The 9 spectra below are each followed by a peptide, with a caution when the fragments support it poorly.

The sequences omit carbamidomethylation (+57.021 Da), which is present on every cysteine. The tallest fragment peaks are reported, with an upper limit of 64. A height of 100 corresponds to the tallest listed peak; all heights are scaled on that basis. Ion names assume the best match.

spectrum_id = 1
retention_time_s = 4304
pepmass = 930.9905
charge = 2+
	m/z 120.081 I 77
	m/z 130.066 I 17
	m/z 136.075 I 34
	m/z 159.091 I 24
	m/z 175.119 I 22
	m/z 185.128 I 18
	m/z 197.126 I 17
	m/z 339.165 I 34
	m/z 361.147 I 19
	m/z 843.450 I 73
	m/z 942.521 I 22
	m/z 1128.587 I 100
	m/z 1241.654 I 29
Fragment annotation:
| m/z | ion |
|---|---|
| 185.128 | y1 +R(+10.01) |
| 843.450 | y7 |
| 942.521 | y8 +V |
| 1128.587 | y10 +GE |
| 1241.654 | y11 +I |
| 339.165 | b3-NH3 |
| 197.126 | VP internal |
| 120.081 | immonium F |
| 136.075 | immonium Y |
What it could be:
1. QLNYTIGEVPISFVDR(+10.01)	90%
Calculated mass: 1859.9657 Da | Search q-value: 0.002 | Residues whose order the peaks leave open: Q1-T5, G7-E8, P10-D15

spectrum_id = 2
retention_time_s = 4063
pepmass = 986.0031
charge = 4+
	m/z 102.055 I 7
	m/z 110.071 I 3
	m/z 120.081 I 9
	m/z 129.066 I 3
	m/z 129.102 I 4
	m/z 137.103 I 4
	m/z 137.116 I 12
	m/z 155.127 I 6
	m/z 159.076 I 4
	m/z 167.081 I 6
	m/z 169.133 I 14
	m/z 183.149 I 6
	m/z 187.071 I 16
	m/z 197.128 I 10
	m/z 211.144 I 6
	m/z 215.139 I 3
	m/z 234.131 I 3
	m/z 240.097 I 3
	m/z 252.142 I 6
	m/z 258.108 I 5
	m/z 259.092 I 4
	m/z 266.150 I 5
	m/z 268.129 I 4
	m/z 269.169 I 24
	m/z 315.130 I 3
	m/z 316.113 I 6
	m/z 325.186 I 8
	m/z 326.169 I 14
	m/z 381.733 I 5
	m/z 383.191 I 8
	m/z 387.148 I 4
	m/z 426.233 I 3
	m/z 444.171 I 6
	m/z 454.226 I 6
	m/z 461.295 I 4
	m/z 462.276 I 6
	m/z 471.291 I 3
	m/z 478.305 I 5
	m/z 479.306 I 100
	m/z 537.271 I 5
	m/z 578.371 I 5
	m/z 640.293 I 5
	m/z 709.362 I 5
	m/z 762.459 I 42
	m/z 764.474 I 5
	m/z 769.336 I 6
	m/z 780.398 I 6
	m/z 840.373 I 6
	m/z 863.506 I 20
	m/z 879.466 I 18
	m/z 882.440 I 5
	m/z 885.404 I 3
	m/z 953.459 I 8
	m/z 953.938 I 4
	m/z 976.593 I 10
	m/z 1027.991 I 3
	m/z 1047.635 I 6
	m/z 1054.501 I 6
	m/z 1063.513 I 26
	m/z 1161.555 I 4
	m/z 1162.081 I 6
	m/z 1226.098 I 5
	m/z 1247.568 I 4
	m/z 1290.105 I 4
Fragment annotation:
| m/z | ion |
|---|---|
| 155.127 | y1 +K(+8.01) |
| 269.169 | y2 +N |
| 479.306 | y4 +PI |
| 578.371 | y5 +V |
| 762.459 | y7 +PS |
| 381.733 | y7^2+ |
| 863.506 | y8 +T |
| 976.593 | y9 +L |
| 1047.635 | y10 +A |
| 537.271 | b5 |
| 709.362 | b7 +TA |
| 780.398 | b8 +A |
| 879.466 | b9 +V |
| 882.440 | b16^2+ |
| 1027.991 | b19^2+ +FSG |
| 1063.513 | b20^2+ +A |
| 1161.555 | b22^2+ +PV |
| 1226.098 | b23^2+ +E |
| 1290.105 | b25^2+ +GA |
| 137.116 | y1-H2O |
| 252.142 | y2-NH3 |
| 461.295 | y4-H2O |
| 462.276 | y4-NH3 |
| 1054.501 | b20-H2O^2+ |
| 129.066 | GA internal |
| 159.076 | EG-CO internal |
| 169.133 | PV-CO internal |
| 183.149 | PI-CO internal |
| 187.071 | EG internal |
| 197.128 | PV internal |
| 211.144 | PI internal |
| 215.139 | LT internal |
| 240.097 | EGA-H2O internal |
| 258.108 | EGA internal |
| 259.092 | EE internal |
| 315.130 | EGAG internal |
| 316.113 | GEE internal |
| 325.186 | PIN internal |
| 326.169 | PVE internal |
| 383.191 | PVEG internal |
| 387.148 | AGEE internal |
| 454.226 | PVEGA internal |
| 102.055 | immonium E |
| 120.081 | immonium F |
What it could be:
1. K(+8.01)GDLDTAAVK(+8.01)VEFDEEFSGAPVEGAGEEALTPSVPINK(+8.01)	90%
Calculated mass: 3939.9692 Da | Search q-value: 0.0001 | Residues whose order the peaks leave open: K1-D5, T6-A7, K10-E16, F17-G19, P21-V22, G24-A25, G26-E28, P32-S33, P35-I36

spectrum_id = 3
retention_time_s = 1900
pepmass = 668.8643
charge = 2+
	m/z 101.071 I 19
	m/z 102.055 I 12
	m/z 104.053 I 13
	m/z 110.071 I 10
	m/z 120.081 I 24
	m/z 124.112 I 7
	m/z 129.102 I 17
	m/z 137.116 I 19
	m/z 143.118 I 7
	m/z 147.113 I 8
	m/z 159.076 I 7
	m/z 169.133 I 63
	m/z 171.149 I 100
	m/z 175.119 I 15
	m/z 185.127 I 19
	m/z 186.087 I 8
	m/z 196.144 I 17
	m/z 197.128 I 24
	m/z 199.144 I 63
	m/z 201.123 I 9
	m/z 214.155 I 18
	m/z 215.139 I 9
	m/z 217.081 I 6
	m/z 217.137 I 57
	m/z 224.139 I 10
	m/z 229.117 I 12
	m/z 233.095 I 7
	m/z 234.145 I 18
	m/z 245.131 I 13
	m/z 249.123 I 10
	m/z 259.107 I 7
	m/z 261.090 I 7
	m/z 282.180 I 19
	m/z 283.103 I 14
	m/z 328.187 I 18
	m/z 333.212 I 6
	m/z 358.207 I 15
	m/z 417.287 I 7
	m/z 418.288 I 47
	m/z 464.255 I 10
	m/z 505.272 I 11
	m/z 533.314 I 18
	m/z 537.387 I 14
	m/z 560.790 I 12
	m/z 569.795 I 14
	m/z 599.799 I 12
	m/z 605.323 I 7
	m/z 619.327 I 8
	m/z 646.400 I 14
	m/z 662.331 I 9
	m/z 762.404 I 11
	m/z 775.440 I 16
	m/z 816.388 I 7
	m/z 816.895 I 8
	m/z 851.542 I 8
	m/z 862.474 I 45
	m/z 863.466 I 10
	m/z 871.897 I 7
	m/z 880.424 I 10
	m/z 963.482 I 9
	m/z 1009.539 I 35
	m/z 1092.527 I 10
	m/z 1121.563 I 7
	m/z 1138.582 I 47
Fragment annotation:
| m/z | ion |
|---|---|
| 185.127 | y1 +R(+10.01) |
| 282.180 | y2 +P |
| 418.288 | y3 +K(+8.01) |
| 533.314 | y4 +D |
| 646.400 | y5 +L |
| 775.440 | y6 +E |
| 862.474 | y7 +S |
| 1009.539 | y8 +F |
| 505.272 | y8^2+ |
| 1138.582 | y9 +E |
| 569.795 | y9^2+ |
| 619.327 | y10^2+ +V |
| 199.144 | b2 +VV |
| 328.187 | b3 +E |
| 1121.563 | y9-NH3 |
| 560.790 | y9-H2O^2+ |
| 171.149 | a2 |
| 201.123 | VE-CO internal |
| 217.081 | SE internal |
| 229.117 | VE internal |
| 102.055 | immonium E |
| 120.081 | immonium F |
What it could be:
1. VVEFSELDK(+8.01)PR(+10.01)	99%
Calculated mass: 1335.7153 Da | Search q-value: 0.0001 | Residues whose order the peaks leave open: none

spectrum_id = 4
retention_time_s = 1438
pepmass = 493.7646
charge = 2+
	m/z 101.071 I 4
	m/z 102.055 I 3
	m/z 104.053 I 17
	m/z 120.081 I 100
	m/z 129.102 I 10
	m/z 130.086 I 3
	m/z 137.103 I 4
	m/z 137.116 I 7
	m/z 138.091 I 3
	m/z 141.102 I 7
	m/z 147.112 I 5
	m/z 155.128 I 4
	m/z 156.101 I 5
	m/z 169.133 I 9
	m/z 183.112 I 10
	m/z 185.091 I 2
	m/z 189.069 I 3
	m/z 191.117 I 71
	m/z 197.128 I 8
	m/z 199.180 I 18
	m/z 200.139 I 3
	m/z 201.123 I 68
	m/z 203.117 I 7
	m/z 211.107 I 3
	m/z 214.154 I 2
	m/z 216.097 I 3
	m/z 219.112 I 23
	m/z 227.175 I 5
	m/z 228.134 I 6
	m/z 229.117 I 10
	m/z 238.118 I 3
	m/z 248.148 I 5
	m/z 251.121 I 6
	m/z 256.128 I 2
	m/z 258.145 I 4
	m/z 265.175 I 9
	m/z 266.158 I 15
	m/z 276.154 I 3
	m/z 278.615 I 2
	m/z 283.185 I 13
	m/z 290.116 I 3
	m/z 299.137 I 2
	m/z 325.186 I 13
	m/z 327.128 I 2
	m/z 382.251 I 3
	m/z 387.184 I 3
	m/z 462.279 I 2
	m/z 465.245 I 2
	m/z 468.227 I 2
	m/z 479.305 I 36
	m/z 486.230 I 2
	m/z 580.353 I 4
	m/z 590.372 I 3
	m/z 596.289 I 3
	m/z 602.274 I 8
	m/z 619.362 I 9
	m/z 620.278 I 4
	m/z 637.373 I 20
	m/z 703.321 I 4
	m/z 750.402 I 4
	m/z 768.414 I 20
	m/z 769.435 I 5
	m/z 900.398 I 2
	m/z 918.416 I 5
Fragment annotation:
| m/z | ion |
|---|---|
| 155.128 | y1 +K(+8.01) |
| 283.185 | y2 +Q |
| 382.251 | y3 +V |
| 479.305 | y4 +P |
| 580.353 | y5 +T |
| 637.373 | y6 +G |
| 768.414 | y7 +M |
| 219.112 | b2 +AF |
| 137.116 | y1-H2O |
| 265.175 | y2-H2O |
| 266.158 | y2-NH3 |
| 462.279 | y4-NH3 |
| 619.362 | y6-H2O |
| 750.402 | y7-H2O |
| 191.117 | a2 |
| 169.133 | PV-CO internal |
| 189.069 | MG internal |
| 197.128 | PV internal |
| 200.139 | VQ-CO internal |
| 228.134 | VQ internal |
| 238.118 | GTP-H2O internal |
| 256.128 | GTP internal |
| 290.116 | MGT internal |
| 325.186 | PVQ internal |
| 101.071 | immonium Q |
| 104.053 | immonium M |
| 120.081 | immonium F |
What it could be:
1. AFMGTPVQK(+8.01)	99%
Calculated mass: 985.5146 Da | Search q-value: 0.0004 | Residues whose order the peaks leave open: A1-F2

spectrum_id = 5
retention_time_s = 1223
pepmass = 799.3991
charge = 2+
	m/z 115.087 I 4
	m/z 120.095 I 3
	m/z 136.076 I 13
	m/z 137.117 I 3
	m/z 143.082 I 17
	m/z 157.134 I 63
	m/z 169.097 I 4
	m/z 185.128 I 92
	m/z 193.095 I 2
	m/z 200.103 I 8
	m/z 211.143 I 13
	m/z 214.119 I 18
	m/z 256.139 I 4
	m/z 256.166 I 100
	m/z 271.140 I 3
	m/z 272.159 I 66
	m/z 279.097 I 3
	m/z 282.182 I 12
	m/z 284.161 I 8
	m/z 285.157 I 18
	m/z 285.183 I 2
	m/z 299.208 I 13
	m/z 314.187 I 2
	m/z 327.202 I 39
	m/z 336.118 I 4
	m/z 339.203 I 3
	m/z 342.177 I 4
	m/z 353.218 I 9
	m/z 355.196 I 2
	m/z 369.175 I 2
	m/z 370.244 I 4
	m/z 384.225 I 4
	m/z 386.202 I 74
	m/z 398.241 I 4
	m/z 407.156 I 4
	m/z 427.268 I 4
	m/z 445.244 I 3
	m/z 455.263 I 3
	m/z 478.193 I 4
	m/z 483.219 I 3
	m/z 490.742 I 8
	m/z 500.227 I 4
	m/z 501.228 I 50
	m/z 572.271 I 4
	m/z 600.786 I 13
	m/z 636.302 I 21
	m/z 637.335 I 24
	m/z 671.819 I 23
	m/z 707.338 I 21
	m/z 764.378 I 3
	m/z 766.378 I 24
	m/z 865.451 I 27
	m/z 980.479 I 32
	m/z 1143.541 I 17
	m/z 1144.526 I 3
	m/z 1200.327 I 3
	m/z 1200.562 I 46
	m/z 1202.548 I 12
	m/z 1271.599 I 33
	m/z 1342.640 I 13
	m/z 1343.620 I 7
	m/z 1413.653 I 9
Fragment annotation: none
What it could be: unassigned

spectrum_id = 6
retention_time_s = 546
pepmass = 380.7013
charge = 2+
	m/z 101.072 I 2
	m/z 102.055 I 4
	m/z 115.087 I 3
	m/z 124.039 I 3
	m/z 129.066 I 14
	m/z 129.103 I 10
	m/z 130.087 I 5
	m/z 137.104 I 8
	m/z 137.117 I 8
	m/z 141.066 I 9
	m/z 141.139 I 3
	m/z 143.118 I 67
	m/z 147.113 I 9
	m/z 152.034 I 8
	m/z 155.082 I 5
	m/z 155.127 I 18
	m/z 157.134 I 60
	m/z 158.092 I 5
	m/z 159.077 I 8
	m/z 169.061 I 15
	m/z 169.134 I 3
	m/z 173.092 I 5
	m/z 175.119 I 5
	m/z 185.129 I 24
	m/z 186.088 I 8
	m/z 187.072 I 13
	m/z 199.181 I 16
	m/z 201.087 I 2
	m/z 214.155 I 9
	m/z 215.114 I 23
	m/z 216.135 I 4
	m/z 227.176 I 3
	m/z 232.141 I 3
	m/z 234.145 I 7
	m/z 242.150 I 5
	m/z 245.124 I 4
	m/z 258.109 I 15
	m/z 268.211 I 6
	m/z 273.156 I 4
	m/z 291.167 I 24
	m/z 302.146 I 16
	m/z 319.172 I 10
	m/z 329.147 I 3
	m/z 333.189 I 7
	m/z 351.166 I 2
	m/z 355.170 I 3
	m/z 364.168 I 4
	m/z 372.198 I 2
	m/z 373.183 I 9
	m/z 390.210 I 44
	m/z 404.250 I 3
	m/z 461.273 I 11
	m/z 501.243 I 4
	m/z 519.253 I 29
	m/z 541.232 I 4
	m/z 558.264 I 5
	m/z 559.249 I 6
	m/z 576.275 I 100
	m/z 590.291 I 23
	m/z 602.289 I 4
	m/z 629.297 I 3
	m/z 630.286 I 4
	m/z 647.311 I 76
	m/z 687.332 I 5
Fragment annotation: none
What it could be: unassigned

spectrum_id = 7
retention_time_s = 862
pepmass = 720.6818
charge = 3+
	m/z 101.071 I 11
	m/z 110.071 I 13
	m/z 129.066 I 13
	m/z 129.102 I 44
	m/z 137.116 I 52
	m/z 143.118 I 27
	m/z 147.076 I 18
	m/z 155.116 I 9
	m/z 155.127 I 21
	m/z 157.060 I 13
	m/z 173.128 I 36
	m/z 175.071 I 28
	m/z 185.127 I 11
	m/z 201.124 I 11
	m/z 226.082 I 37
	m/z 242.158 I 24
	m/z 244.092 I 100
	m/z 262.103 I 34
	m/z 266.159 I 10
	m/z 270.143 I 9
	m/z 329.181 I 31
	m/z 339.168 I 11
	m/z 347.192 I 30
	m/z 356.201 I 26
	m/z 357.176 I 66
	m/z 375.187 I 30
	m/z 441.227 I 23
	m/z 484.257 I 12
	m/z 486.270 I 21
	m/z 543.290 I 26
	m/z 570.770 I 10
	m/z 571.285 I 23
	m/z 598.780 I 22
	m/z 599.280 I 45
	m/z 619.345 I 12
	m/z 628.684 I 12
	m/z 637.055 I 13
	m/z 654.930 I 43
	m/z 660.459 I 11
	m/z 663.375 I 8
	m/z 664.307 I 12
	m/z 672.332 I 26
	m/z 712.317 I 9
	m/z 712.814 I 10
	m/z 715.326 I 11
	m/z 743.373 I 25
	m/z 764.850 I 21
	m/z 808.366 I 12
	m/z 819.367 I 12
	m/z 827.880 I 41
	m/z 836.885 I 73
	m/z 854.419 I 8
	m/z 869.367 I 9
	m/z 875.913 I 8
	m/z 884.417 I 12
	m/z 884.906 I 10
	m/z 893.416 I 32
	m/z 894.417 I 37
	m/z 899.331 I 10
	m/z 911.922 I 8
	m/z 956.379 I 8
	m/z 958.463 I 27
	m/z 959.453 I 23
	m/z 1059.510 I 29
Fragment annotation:
| m/z | ion |
|---|---|
| 155.127 | y1 +K(+8.01) |
| 242.158 | y2 +S |
| 356.201 | y3 +N |
| 484.257 | y5 +GA |
| 571.285 | y6 +S |
| 672.332 | y7 +T |
| 743.373 | y8 +A |
| 958.463 | y10 +SQ |
| 1059.510 | y11 +T |
| 598.780 | y12^2+ +H |
| 764.850 | y16^2+ |
| 808.366 | y17^2+ +S |
| 836.885 | y18^2+ +G |
| 893.416 | y19^2+ +I |
| 175.071 | b2 +SS |
| 262.103 | b3 +S |
| 375.187 | b4 +I |
| 137.116 | y1-H2O |
| 339.168 | y3-NH3 |
| 854.419 | y9-NH3 |
| 712.814 | y15-NH3^2+ |
| 827.880 | y18-H2O^2+ |
| 884.417 | y19-H2O^2+ |
| 884.906 | y19-NH3^2+ |
| 157.060 | b2-H2O |
| 244.092 | b3-H2O |
| 357.176 | b4-H2O |
| 894.417 | b20-NH3^2+ |
| 147.076 | a2 |
| 347.192 | a4 |
| 129.066 | GA internal |
| 101.071 | immonium Q |
| 110.071 | immonium H |
What it could be:
1. SSSIIGSSSASHTSQATSGANSK(+8.01)	99%
Calculated mass: 2159.0182 Da | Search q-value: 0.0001 | Residues whose order the peaks leave open: S8-S11, S14-Q15, G19-A20

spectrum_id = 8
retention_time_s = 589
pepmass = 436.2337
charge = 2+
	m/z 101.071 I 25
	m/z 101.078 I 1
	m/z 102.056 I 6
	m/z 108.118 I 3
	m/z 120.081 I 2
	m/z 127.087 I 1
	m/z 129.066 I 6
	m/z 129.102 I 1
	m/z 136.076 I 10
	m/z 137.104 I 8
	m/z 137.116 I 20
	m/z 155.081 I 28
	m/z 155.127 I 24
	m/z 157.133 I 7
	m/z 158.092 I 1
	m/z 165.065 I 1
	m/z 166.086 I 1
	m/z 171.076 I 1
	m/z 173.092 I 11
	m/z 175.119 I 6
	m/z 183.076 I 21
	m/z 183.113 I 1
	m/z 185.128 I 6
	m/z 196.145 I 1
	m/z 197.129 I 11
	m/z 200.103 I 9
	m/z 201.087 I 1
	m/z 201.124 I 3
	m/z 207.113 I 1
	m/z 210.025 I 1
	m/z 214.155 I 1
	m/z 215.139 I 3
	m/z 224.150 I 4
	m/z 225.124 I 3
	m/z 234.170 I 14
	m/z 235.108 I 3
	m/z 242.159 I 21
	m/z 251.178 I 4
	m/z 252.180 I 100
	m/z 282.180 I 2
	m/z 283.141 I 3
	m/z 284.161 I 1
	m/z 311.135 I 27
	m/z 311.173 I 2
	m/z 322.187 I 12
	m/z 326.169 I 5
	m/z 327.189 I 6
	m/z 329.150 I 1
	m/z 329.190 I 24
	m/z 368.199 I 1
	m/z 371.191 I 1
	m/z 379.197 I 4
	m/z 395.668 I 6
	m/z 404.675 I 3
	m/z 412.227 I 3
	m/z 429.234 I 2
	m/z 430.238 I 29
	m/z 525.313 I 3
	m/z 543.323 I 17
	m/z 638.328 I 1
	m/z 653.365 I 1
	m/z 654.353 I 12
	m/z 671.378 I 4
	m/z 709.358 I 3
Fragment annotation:
| m/z | ion |
|---|---|
| 155.127 | y1 +K(+8.01) |
| 242.159 | y2 +S |
| 329.190 | y3 +S |
| 430.238 | y4 +T |
| 543.323 | y5 +L |
| 671.378 | y6 +Q |
| 201.087 | b2 +EA |
| 137.116 | y1-H2O |
| 224.150 | y2-H2O |
| 412.227 | y4-H2O |
| 525.313 | y5-H2O |
| 653.365 | y6-H2O |
| 654.353 | y6-NH3 |
| 327.189 | y6-H2O^2+ |
| 183.076 | b2-H2O |
| 311.135 | b3-H2O |
| 102.056 | a1 |
| 173.092 | a2 |
| 101.071 | immonium Q |
What it could be:
1. EAQLTSSK(+8.01)	99%
Calculated mass: 870.4538 Da | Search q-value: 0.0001 | Residues whose order the peaks leave open: E1-A2

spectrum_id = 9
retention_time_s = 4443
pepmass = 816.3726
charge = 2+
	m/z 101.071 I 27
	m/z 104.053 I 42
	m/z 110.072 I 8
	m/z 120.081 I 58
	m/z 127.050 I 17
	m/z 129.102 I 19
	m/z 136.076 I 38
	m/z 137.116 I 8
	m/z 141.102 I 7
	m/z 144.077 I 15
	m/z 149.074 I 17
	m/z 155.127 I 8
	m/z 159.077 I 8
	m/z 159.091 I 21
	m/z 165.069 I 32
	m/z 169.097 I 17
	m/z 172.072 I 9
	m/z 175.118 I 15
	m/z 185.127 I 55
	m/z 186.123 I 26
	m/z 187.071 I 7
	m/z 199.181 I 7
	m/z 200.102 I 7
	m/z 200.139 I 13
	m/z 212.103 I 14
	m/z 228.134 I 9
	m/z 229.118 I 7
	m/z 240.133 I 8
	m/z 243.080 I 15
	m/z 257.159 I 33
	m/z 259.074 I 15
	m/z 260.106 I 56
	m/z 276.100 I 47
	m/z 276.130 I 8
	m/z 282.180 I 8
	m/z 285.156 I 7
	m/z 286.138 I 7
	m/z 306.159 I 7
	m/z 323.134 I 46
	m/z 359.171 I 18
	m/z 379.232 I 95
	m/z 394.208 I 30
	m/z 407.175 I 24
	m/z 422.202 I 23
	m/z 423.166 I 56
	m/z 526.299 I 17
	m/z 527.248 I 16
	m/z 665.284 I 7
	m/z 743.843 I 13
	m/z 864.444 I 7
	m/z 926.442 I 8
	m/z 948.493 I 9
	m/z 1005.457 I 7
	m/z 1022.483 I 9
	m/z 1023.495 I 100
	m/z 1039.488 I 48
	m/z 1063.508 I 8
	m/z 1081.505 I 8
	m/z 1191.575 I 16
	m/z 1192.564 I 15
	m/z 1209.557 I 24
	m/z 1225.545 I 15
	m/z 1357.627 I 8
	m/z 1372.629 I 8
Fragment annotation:
| m/z | ion |
|---|---|
| 185.127 | y1 +R(+10.01) |
| 926.442 | y7 |
| 1023.495 | y8 +P |
| 276.100 | b2 +M(+15.99)Q |
| 423.166 | b3 +F |
| 212.103 | b2-CH4SO |
| 259.074 | b2-NH3 |
| 359.171 | b3-CH4SO |
| 101.071 | immonium Q |
| 104.053 | immonium M |
| 120.081 | immonium F |
| 136.076 | immonium Y |
| 159.091 | immonium W |
What it could be:
1. M(+15.99)QFWPASYLCFR(+10.01)	55%
2. MQFW(+15.99)PASYLCFR(+10.01)	10%

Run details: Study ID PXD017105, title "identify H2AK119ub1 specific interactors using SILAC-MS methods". The sample material stems from Homo sapiens. Sample details: strain: HEK293T; material: nuclear extract pull-down; extract: mononucleosome pull-down, in-gel digest; bait: H2AK119ub1 mononucleosome and unmodified H2A mononucleosome mixed. Enzyme: trypsin. These are HCD spectra acquired on Q Exactive.